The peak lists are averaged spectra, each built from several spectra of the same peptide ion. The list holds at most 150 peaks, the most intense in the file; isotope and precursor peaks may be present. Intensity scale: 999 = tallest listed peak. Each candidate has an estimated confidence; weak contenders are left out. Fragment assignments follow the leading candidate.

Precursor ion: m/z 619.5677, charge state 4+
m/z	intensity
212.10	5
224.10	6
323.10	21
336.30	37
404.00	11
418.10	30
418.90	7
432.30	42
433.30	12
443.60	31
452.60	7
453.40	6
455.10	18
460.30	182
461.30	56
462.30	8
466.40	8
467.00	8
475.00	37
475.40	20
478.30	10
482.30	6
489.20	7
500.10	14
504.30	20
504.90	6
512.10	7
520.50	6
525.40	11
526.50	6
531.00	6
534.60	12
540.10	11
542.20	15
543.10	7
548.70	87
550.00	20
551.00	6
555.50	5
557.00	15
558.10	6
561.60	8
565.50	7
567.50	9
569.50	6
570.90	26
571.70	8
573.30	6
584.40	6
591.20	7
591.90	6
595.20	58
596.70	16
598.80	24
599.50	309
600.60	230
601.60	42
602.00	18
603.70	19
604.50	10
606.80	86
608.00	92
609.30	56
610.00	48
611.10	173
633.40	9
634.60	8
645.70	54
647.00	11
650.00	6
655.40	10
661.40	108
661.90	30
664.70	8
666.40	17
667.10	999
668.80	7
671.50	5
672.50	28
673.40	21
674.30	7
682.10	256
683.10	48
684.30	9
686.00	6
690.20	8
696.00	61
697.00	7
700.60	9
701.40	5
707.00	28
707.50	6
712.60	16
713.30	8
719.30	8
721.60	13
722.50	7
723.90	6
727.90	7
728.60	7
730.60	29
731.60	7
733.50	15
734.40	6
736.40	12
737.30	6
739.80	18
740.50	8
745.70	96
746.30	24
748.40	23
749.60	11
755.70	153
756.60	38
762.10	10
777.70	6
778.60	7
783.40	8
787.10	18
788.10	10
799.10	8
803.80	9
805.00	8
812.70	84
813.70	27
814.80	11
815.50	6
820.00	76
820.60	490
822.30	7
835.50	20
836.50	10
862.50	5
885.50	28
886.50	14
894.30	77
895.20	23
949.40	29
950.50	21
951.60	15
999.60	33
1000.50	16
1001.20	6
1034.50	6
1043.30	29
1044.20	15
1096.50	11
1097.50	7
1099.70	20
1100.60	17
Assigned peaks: [(748.40, "y6"), (885.50, "y7"), (682.10, "y11++"), (755.70, "y12++"), (812.70, "y13++"), (999.60, "y16++"), (667.10, "y16+++"), (745.70, "y18+++"), (460.30, "b4-H2O"), (835.50, "b7-NH3"), (949.40, "b8-NH3"), (661.40, "a6"), (749.60, "y6 isotope"), (836.50, "b7-NH3 isotope"), (886.50, "y7 isotope"), (950.50, "b8-NH3 isotope")]
Likeliest peptide: QIVHPNYNFYSNLHDIM[Oxidation]LLK
Match probability: 99%
Theoretical neutral mass: 2474.2417 Da
Matched intensity: 37%
Species: Rattus norvegicus

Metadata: Sample: Rattus norvegicus. The experiment used CID for fragmentation. MS2 resolution: low (0.5 m/z tolerance).